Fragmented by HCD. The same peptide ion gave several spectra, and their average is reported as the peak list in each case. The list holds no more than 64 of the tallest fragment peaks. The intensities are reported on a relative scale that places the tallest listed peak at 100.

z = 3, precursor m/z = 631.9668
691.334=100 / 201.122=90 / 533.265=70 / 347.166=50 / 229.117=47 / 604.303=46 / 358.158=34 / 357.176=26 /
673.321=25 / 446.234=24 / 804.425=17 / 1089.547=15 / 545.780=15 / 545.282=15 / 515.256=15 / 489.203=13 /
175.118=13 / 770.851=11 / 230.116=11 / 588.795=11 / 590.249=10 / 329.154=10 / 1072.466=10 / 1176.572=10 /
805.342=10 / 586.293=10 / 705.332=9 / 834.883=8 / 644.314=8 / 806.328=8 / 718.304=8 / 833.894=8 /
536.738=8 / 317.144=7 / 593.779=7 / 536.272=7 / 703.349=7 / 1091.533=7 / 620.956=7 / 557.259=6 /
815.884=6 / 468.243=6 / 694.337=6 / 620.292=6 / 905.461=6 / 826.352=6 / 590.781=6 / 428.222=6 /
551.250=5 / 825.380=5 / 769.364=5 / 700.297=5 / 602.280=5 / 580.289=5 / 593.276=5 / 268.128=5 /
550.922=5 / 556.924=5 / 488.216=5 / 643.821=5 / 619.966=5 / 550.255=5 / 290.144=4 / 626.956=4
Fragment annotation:
175.12  y1
290.14  y2
347.17  y3
446.23  y4
533.27  y5
604.30  y6
691.33  y7
804.43  y8
905.46  y9
1089.55  y11
545.28  y11^2+
1176.57  y12
588.80  y12^2+
703.35  y14^2+
229.12  b2
358.16  b3
489.20  b4
590.25  b5
718.30  b6
805.34  b7
329.15  y3-18
428.22  y4-18
515.26  y5-18
586.29  y6-18
673.32  y7-18
536.27  y11-18^2+
643.82  y13-18^2+
644.31  y13-17^2+
694.34  y14-18^2+
700.30  b6-18
1072.47  b10-18
201.12  a2
230.12  internal TQ
317.14  internal TQS
545.78  y11^2+ isotope
Peptide call: DIQ[+0.9840]MTQSPSTLSASVGDR
ID confidence: 95%
Elemental formula: C76H128N22O32S | Theoretical neutral mass: 1892.8786 Da | Share of listed intensity explained: 79% | Bond coverage: 15 of 17